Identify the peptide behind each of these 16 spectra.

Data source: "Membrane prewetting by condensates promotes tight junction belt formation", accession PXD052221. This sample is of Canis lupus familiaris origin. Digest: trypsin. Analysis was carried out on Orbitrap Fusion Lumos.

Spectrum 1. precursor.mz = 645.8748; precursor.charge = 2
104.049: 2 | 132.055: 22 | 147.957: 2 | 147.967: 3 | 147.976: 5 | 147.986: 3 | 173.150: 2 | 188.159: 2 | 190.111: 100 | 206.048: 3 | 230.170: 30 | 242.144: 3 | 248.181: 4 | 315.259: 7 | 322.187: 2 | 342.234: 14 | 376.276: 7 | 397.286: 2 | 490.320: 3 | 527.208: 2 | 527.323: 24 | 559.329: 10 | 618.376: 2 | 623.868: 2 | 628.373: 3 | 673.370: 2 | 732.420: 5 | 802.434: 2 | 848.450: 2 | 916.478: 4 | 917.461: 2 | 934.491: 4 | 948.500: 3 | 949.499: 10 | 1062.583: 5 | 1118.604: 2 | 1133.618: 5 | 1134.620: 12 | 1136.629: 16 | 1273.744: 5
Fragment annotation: y1 at 376.276; y2 at 490.320; y3 at 618.376; y4 at 732.420; y6 at 948.500; b3 at 559.329; b4 at 673.370; a1 at 315.259; intact tag at 230.170
Putative peptide: (tmt)-LTDNQNK(tmt)
ID confidence: probable, 90%

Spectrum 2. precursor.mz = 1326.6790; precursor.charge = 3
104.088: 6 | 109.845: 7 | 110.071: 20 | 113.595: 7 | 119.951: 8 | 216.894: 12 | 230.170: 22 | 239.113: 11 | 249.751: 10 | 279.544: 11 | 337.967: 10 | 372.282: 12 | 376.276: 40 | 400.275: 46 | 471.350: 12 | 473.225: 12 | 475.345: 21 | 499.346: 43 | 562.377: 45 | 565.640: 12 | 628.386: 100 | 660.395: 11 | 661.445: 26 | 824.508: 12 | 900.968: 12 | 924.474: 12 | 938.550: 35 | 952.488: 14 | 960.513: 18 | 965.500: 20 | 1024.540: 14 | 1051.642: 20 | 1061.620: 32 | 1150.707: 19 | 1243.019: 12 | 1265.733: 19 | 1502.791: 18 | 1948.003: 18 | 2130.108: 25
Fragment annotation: y1 at 376.276; y2 at 475.345; y3 at 562.377; y4 at 661.445; b2 at 400.275; b3 at 499.346; b4 at 628.386; b6 at 824.508; b7 at 938.550; b8 at 1051.642; b9 at 1150.707; b10 at 1265.733; b17 at 1948.003; y8-CH4SO at 1061.620; b17-H2O^2 at 965.500; b19-H2O at 2130.108; a2 at 372.282; a3 at 471.350; internal-TH at 239.113; imm(H) at 110.071; intact tag at 230.170
Putative peptide: (tmt)-GLVEPVNIVDNGDGTHTVTYTPSQEGPYM(ox)VSVK(tmt)
ID confidence: probable, 90%

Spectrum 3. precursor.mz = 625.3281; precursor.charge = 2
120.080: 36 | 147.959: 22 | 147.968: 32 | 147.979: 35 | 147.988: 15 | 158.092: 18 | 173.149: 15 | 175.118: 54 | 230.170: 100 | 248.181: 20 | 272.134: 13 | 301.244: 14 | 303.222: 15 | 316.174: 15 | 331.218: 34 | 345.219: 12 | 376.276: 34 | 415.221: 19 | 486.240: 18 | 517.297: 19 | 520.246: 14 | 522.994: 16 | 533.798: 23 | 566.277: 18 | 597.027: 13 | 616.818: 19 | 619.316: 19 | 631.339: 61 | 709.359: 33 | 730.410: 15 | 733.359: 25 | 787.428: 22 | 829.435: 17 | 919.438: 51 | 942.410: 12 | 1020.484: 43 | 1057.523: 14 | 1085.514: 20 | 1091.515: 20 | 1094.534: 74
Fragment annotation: y1 at 175.118; y5 at 520.246; y6 at 619.316; y7 at 733.359; y8 at 919.438; b1 at 331.218; b2 at 517.297; b3 at 631.339; b4 at 730.410; b5 at 787.428; y1-NH3 at 158.092; y2-NH3 at 272.134; b8-H2O at 1057.523; a1 at 303.222; prec-NH3^2 at 616.818; intact tag at 230.170
Putative peptide: (tmt)-TWNVGSSNR
ID confidence: secure, 99%

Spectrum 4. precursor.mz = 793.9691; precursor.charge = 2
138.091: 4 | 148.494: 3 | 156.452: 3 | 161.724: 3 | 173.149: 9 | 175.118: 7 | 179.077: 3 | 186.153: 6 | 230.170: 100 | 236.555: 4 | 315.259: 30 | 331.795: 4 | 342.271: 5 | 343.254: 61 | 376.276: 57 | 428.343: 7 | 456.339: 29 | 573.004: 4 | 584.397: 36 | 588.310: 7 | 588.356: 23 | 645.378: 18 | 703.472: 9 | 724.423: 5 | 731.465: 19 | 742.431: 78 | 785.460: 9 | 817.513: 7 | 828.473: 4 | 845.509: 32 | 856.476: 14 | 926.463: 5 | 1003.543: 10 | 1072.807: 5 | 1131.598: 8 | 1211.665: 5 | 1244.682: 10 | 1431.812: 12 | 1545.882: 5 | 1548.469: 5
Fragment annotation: y1 at 376.276; y3 at 588.356; y4 at 645.378; y5 at 742.431; y6 at 856.476; y7 at 1003.543; y8 at 1131.598; y9 at 1244.682; b1 at 343.254; b2 at 456.339; b3 at 584.397; b4 at 731.465; b5 at 845.509; b9 at 1211.665; y5-H2O at 724.423; a1 at 315.259; a2 at 428.343; a4 at 703.472; a5 at 817.513; prec-NH3^2 at 785.460; intact tag at 230.170
Putative peptide: (tmt)-IIQFNPGPDK(tmt)
ID confidence: secure, 99%

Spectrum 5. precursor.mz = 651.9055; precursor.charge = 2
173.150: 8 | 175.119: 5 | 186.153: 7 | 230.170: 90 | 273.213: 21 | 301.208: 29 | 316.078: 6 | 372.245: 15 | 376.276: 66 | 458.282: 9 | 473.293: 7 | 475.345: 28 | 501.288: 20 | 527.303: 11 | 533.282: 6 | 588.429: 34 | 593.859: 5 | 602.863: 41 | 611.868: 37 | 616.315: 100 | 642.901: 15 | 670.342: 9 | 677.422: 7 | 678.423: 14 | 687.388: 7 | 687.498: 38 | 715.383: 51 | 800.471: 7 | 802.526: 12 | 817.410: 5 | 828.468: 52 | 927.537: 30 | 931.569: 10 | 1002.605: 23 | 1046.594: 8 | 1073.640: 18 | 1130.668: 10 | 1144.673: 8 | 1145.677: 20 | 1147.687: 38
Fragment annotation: y1 at 376.276; y2 at 475.345; y3 at 588.429; y4 at 687.498; y5 at 802.526; y6 at 931.569; y7 at 1002.605; b1 at 301.208; b2 at 372.245; b3 at 501.288; b4 at 616.315; b5 at 715.383; b6 at 828.468; b7 at 927.537; a1 at 273.213; a3 at 473.293; a5 at 687.388; a6 at 800.471; prec-H2O^2 at 642.901; intact tag at 230.170
Putative peptide: (tmt)-AAEDVLVK(tmt)
ID confidence: secure, 99%

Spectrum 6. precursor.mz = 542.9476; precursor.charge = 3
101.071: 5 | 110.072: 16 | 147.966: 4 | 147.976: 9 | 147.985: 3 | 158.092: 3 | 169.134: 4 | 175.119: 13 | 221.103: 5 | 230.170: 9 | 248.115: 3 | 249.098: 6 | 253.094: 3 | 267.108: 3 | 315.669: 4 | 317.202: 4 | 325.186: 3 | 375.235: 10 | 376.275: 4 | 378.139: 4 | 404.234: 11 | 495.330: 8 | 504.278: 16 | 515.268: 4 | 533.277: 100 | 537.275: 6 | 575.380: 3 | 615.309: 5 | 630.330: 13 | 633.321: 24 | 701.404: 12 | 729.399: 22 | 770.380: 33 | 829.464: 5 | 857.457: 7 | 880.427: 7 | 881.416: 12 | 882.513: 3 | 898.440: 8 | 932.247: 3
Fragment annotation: y1 at 175.119; y3 at 375.235; y4 at 504.278; y5 at 633.321; y6 at 770.380; y7 at 898.440; b1 at 317.202; b2 at 404.234; b3 at 533.277; b4 at 630.330; b5 at 729.399; b6 at 857.457; y1-NH3 at 158.092; y5-H2O at 615.309; y7-H2O at 880.427; y7-NH3 at 881.416; b3-H2O at 515.268; a5 at 701.404; a6 at 829.464; prec-NH3^3 at 537.275; internal-HE-H2O at 249.098; internal-HE at 267.108; internal-PVQ at 325.186; imm(Q) at 101.071; imm(H) at 110.072; intact tag at 230.170
Putative peptide: (tmt)-SSEPVQHEESIR
ID confidence: secure, 99%

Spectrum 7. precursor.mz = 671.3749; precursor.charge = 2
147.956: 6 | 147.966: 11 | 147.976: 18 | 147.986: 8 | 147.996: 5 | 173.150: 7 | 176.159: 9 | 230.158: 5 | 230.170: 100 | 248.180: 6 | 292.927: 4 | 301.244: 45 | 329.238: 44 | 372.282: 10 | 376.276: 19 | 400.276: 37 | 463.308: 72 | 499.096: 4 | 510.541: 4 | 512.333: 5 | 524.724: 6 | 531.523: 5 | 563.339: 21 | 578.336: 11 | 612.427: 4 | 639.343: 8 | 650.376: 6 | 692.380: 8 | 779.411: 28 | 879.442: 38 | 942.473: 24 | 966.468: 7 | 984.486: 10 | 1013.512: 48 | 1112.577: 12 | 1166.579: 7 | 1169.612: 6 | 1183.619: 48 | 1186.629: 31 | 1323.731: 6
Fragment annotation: y1 at 376.276; y2 at 463.308; y3 at 578.336; y4 at 692.380; y5 at 779.411; y6 at 942.473; y7 at 1013.512; b1 at 329.238; b2 at 400.276; b3 at 563.339; b4 at 650.376; b6 at 879.442; b7 at 966.468; a1 at 301.244; a2 at 372.282; intact tag at 230.170
Putative peptide: (tmt)-VAYSNDSK(tmt)
ID confidence: secure, 99%

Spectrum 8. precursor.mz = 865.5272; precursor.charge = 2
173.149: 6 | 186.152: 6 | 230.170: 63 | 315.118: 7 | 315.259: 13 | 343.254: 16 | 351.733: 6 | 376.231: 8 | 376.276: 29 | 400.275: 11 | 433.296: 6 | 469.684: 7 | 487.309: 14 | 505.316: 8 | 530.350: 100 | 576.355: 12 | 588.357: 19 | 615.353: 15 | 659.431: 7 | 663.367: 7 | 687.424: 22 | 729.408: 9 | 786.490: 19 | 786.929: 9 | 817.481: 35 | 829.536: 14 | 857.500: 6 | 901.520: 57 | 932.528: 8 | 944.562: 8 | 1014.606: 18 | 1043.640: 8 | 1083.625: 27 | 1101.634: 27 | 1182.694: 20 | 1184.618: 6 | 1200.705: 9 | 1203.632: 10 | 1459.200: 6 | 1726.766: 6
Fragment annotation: y1 at 376.276; y2 at 433.296; y3 at 530.350; y6 at 829.536; y7 at 944.562; y8 at 1043.640; b1 at 343.254; b2 at 400.275; b3 at 487.309; b4 at 588.357; b5 at 687.424; b6 at 786.490; b7 at 901.520; b8 at 1014.606; b9 at 1101.634; b10 at 1200.705; b9-H2O at 1083.625; b10-H2O at 1182.694; a1 at 315.259; a5 at 659.431; intact tag at 230.170
Putative peptide: (tmt)-LGSTVVDLSVPGK(tmt)
ID confidence: secure, 99%

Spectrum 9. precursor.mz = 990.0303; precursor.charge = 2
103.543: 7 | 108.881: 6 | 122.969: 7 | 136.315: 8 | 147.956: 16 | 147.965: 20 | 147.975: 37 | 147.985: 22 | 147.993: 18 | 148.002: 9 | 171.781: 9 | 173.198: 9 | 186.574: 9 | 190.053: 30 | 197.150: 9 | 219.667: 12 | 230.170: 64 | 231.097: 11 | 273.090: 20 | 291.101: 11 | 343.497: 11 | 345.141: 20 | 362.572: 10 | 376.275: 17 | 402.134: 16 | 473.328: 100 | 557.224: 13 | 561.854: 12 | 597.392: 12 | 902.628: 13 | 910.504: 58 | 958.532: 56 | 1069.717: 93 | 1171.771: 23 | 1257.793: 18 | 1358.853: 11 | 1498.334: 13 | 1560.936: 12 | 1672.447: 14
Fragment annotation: y1 at 376.275; y2 at 473.328; y6 at 1069.717; y8 at 1257.793; y9 at 1358.853; b1 at 190.053; b2 at 291.101; b2-H2O at 273.090; b3-H2O at 402.134; b5-CH4SO at 557.224; internal-TEN at 345.141; internal-PAAK(tmt) at 597.392; intact tag at 230.170
Putative peptide: (ac)-M(ox)TENSTSTPAAK(tmt)PK(tmt)
ID confidence: secure, 99%

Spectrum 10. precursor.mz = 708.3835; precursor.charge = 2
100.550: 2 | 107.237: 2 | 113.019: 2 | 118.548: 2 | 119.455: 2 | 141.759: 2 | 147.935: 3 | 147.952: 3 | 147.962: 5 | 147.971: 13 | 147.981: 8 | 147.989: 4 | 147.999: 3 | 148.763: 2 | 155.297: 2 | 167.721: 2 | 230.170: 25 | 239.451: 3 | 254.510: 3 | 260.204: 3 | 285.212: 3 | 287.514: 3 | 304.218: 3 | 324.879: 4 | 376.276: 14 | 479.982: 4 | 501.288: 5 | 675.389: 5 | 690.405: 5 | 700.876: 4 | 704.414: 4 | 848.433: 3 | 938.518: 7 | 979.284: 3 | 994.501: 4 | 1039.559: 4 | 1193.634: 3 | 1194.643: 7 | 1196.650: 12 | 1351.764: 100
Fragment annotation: y1 at 376.276; y4 at 704.414; y6 at 938.518; y7 at 1039.559; b3-CH4SO at 501.288; b6-CH4SO at 848.433; intact tag at 230.170
Putative peptide: (tmt)-M(ox)TSFAEQK(tmt)
ID confidence: probable, 90%

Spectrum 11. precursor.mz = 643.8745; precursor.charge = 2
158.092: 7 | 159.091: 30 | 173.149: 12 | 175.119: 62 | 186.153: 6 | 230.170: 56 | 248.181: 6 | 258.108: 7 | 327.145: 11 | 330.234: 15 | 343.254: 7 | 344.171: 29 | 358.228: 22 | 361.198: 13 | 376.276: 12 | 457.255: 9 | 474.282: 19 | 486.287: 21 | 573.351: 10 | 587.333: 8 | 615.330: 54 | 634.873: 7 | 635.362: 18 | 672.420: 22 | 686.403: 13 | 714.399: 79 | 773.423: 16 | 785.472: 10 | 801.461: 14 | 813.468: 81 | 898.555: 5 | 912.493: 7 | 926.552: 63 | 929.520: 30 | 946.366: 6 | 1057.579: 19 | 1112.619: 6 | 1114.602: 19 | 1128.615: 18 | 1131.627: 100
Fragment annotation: y1 at 175.119; y2 at 361.198; y3 at 474.282; y4 at 573.351; y5 at 672.420; y6 at 801.461; y7 at 929.520; b1 at 358.228; b2 at 486.287; b3 at 615.330; b4 at 714.399; b5 at 813.468; b6 at 926.552; y1-NH3 at 158.092; y2-NH3 at 344.171; y3-NH3 at 457.255; y7-NH3 at 912.493; a1 at 330.234; a3 at 587.333; a4 at 686.403; a5 at 785.472; a6 at 898.555; prec-H2O^2 at 634.873; prec-NH3^2 at 635.362; internal-QE at 258.108; imm(W) at 159.091; intact tag at 230.170
Putative peptide: (tmt)-QQEVVLWR
ID confidence: secure, 99%

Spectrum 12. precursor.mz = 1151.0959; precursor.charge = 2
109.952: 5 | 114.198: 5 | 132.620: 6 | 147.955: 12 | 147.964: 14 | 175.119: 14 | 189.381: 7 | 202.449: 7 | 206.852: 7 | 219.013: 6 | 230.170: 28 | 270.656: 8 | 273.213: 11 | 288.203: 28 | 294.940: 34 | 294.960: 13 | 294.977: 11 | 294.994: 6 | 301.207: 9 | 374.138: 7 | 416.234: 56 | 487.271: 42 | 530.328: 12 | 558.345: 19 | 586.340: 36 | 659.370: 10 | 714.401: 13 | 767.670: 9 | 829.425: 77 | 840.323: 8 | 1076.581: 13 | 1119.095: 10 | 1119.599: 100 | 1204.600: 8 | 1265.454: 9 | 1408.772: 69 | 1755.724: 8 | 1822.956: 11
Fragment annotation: y1 at 175.119; y2 at 288.203; y4 at 530.328; y5 at 659.370; b1 at 301.207; b2 at 416.234; b3 at 487.271; b4 at 586.340; b5 at 714.401; b6 at 829.425; y12-CH4SO at 1408.772; a1 at 273.213; a4 at 558.345; prec-CH4SO^2 at 1119.095; internal-PEM(ox) at 374.138; intact tag at 230.170
Putative peptide: (tmt)-ADAVQDPEM(ox)VELVELEIR
ID confidence: secure, 99%

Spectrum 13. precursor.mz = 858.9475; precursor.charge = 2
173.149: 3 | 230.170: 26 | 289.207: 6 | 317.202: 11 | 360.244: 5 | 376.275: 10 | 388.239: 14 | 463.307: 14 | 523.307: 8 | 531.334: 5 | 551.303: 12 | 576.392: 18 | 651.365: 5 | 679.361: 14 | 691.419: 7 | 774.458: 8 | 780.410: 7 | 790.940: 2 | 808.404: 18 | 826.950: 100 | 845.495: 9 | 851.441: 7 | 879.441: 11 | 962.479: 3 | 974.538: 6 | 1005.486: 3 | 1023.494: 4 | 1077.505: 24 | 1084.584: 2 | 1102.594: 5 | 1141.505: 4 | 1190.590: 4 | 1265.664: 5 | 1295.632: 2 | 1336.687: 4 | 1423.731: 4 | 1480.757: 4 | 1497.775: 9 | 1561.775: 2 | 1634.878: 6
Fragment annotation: y1 at 376.275; y2 at 463.307; y3 at 576.392; y4 at 691.419; b1 at 317.202; b2 at 388.239; b3 at 551.303; b4 at 679.361; b5 at 808.404; b6 at 879.441; b8 at 1141.505; y5-CH4SO at 774.458; y6-CH4SO at 845.495; y7-CH4SO at 974.538; y8-CH4SO at 1102.594; y9-CH4SO at 1265.664; y10-CH4SO at 1336.687; b7-CH4SO at 962.479; b8-CH4SO at 1077.505; b9-CH4SO at 1190.590; a1 at 289.207; a2 at 360.244; a3 at 523.307; a4 at 651.365; a5 at 780.410; a6 at 851.441; prec-CH4SO^2 at 826.950; intact tag at 230.170
Putative peptide: (tmt)-SAYQEAM(ox)DISK(tmt)
ID confidence: secure, 99%

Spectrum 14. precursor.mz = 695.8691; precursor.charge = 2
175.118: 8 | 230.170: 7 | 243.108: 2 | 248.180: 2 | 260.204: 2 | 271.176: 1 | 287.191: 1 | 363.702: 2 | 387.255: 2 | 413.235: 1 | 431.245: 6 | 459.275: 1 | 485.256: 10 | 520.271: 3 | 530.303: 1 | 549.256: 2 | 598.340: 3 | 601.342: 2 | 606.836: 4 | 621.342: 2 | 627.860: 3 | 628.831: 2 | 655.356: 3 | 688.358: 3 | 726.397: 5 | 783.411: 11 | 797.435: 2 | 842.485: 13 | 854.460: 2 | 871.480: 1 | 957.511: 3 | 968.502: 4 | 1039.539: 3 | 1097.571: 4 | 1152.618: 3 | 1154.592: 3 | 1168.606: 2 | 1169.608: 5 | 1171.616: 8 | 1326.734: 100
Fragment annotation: y1 at 175.118; y5 at 530.303; y6 at 601.342; y8 at 842.485; y9 at 957.511; b1 at 287.191; b3 at 549.256; y2-NH3 at 271.176; y8-NH3^2 at 413.235; b3-CH4SO at 485.256; b4-CH4SO at 598.340; b5-CH4SO at 726.397; b6-CH4SO at 797.435; b7-CH4SO at 854.460; b8-CH4SO at 968.502; b9-CH4SO at 1039.539; b10-CH4SO at 1152.618; intact tag at 230.170
Putative peptide: (tmt)-GM(ox)DLQAGNALR
ID confidence: probable, 90%

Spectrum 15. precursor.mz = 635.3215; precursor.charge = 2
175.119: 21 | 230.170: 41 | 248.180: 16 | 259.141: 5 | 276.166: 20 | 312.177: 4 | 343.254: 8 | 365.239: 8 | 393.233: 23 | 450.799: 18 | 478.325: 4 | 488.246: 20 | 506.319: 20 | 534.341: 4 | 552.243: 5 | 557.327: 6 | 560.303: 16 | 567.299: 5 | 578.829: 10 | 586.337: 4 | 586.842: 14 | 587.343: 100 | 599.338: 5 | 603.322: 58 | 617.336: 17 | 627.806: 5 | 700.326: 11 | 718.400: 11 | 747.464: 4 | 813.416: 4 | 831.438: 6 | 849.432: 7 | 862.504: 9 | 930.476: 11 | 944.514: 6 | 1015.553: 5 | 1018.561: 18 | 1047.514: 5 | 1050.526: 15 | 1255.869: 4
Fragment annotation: y1 at 175.119; y2 at 276.166; y4 at 552.243; b1 at 393.233; b2 at 506.319; b4 at 718.400; y2-NH3 at 259.141; y4-CH4SO at 488.246; y6-CH4SO at 700.326; b6-CH4SO at 930.476; a1 at 365.239; a2 at 478.325; prec-CH4SO^2 at 603.322; intact tag at 230.170
Putative peptide: (tmt)-YIPDM(ox)ETR
ID confidence: secure, 99%

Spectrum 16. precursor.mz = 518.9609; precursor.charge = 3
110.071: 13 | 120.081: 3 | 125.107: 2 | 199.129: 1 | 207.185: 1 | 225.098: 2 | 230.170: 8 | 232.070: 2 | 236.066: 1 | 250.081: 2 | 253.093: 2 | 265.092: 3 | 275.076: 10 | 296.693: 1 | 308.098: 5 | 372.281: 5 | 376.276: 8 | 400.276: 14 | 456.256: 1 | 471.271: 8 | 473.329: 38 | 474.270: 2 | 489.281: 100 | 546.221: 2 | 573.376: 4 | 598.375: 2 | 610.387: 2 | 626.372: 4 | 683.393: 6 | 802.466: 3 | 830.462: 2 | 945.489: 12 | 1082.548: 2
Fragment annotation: y1 at 376.276; y2 at 473.329; y3 at 610.387; b2 at 400.276; b4 at 626.372; b5 at 683.393; b6 at 830.462; b7 at 945.489; b8 at 1082.548; a2 at 372.281; a4 at 598.375; a6 at 802.466; internal-DH-CO at 225.098; internal-DH at 253.093; internal-PEGFD at 546.221; imm(H) at 110.071; imm(F) at 120.081; intact tag at 230.170
Putative peptide: (tmt)-GLPEGFDHPK(tmt)
ID confidence: secure, 99%